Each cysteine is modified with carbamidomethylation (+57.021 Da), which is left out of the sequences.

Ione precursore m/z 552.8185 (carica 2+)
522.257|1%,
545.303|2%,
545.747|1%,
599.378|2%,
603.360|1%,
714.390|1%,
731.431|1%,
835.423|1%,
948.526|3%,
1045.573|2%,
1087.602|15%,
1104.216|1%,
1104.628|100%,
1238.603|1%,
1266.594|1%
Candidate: RLAVYQAGAR
P(correct): 0.90
PTMs: none | Calculated mass: 1103.6200 Da | Mass error: +2.2 ppm | Matched intensity: 79% | Backbone bonds with an ion: 3 of 9 | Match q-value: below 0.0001 | Protein match: Apolipoprotein E (APOE, P02649) | Location: 176-185 | Precursor neutral mass: 1103.622 Da | Order taken from the database: L2-Y5, A7-R10
Assignments:
603.36  b5
714.39  b6-NH3
731.43  b6
948.53  y9
1104.63  p

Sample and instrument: Organism: Homo sapiens. The digesting enzyme was trypsin. Instrument = maXis.